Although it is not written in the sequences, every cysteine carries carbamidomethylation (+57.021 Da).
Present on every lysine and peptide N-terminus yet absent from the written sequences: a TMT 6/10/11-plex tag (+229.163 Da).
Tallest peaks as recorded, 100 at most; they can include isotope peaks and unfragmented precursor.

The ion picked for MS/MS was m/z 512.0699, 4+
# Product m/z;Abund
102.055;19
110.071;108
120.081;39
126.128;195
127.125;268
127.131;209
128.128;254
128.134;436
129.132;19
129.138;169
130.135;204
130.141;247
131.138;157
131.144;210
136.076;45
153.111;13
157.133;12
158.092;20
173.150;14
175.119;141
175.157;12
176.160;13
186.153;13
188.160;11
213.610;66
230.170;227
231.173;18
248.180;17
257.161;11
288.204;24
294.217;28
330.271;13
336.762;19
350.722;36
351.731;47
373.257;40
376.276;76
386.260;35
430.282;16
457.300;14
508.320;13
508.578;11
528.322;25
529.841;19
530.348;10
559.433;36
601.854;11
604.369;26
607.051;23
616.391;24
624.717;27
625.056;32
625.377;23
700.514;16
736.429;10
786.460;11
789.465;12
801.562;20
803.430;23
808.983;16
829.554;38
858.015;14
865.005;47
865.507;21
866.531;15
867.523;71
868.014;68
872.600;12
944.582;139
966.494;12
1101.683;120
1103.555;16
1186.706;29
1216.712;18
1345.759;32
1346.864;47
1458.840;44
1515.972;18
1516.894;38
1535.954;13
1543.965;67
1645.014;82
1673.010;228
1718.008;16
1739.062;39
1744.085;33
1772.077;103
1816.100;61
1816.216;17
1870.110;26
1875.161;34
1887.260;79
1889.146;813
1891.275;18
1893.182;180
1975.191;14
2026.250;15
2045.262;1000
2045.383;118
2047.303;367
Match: KIEDLEKEVVR, 99%
PTMs: only the fixed ones | Protein match: PRKC apoptosis WT1 regulator protein (PAWR, Q96IZ0) | Location: 271-281 | Organism: Homo sapiens | Neutral mass: 2044.250 Da | Order taken from the database: L5-E6
Fragment assignments: 2045.262 (precursor) | 128.134 (reporter ion) | 127.125 (reporter ion) | 128.128 (reporter ion) | 130.141 (reporter ion) | 1673.010 (b8) | 230.170 (whole tag) | 131.144 (reporter ion) | 127.131 (reporter ion) | 130.135 (reporter ion) | 126.128 (reporter ion) | 129.138 (reporter ion) | 131.138 (reporter ion) | 175.119 (y1) | 944.582 (b4) | 1101.683 (y7) | 1772.077 (b9) | 1645.014 (a8) | 1543.965 (b7) | 1458.840 (y10) | 373.257 (y3) | 829.554 (b3) | 559.433 (a1) | 1744.085 (a9) | 1345.759 (y9) | 1186.706 (b6) | 294.217 (b1++) | 158.092 (y1-NH3) | 801.562 (a3) | 129.132 (reporter ion) | 102.055 (E immonium) | 1515.972 (a7) | 1216.712 (y8) | 231.173 (whole tag iso1) | 430.282 (y5++) | 700.514 (b2) | 257.161 (y2-NH3)

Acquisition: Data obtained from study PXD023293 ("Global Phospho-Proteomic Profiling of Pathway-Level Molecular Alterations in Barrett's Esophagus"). In terms of species, the sample is from Homo sapiens. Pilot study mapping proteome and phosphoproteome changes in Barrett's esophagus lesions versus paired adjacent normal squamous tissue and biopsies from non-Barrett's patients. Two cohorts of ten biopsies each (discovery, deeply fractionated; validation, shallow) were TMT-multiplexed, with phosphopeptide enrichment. Experimental condition: material: esophageal biopsy; multiplexed: Barrett's esophagus, paired adjacent normal and non-Barrett's control biopsies. The sample was digested using trypsin. Spectrometer: Q Exactive HF-X. Fragment m/z values are singly charged equivalents where a charge could be assigned, and as recorded otherwise.